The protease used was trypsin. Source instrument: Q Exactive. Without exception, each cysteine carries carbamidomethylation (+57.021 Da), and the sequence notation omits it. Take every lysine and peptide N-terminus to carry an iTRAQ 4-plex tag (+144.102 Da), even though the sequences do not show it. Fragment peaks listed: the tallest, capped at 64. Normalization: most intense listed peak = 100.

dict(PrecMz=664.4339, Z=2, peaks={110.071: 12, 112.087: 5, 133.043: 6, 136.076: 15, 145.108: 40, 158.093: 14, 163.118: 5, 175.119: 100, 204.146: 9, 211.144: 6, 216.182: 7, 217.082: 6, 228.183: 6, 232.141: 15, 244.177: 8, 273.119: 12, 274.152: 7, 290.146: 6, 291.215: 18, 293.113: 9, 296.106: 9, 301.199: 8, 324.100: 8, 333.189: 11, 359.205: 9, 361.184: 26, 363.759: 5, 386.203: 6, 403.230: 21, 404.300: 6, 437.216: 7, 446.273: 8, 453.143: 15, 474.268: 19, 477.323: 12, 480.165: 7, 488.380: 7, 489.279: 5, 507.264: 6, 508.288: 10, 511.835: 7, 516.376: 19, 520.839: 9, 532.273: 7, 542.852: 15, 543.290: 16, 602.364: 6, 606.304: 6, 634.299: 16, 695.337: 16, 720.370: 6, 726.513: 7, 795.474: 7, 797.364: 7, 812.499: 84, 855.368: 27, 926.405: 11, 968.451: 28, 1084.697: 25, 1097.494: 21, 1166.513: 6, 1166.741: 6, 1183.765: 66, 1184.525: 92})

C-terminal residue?
The residue is arginine (R).

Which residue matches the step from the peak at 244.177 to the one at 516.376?
The gap is 272.199, which matches lysine (K) with an iTRAQ 4-plex tag, residue mass 272.197.

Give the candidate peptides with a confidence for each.
VKPLLNSIR (firm, 99%)

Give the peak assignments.
112.087 imm(R-17); 145.108 cleaved tag; 158.093 y1-17; 175.119 y1; 216.182 a1; 244.177 b1; 363.759 b4(2+); 477.323 b6(2+); 488.380 a2; 489.279 y4; 511.835 b7-18(2+); 516.376 b2; 520.839 b7(2+); 542.852 y8(2+); 602.364 y5; 726.513 b4; 795.474 y7-17; 812.499 y7; 1084.697 y8

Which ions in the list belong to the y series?
y1, y4, y5, y7 and y8.